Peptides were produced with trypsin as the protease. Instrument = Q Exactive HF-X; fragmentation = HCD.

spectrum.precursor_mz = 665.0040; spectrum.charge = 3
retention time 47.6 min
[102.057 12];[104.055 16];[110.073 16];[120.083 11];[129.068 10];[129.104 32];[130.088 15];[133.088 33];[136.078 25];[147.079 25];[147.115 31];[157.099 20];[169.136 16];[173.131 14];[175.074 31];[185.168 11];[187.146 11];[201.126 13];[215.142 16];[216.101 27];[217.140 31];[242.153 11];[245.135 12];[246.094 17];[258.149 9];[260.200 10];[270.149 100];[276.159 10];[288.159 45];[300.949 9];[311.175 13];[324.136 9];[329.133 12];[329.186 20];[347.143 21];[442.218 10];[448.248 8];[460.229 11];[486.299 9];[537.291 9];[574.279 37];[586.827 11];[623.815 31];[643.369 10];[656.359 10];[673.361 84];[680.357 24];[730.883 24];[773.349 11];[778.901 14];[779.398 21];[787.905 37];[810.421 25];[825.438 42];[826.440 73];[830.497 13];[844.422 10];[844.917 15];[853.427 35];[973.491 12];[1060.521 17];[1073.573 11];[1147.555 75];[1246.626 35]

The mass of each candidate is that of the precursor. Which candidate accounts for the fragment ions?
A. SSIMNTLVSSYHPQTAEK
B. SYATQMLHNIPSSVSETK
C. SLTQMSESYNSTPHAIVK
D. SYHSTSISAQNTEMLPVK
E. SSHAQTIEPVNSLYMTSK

The answer is A. The number of matched b and y ions is 17 for A, 2 for B, 2 for C, 1 for D and 2 for E.

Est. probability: 99%
Fragment ions: y1 147.115; y2 276.159; y4 448.248; y6 673.361; y7 810.421; y8 973.491; y9 1060.521; y10 1147.555; y10 2+ 574.279; y11 1246.626; y11 2+ 623.815; y12 2+ 680.357; y13 2+ 730.883; y14 2+ 787.905; y15 2+ 853.427; b2 175.074; b3 288.159; y1-H2O 129.104; y1-NH3 130.088; y2-H2O 258.149; y3-H2O 329.186; y14-H2O 2+ 778.901; y14-NH3 2+ 779.398; y15-H2O 2+ 844.422; y15-NH3 2+ 844.917; b3-H2O 270.149; a2 147.079; int(SI-CO) 173.131; int(TL-CO) 187.146; int(SI) 201.126; int(TL) 215.142; int(NT) 216.101; int(IM-CO) 217.140; int(IM) 245.135; int(MN) 246.094; int(MNT-H2O) 329.133; int(MNT) 347.143; int(IMNT) 460.229; imm. E 102.057; imm. M 104.055; imm. H 110.073; imm. Y 136.078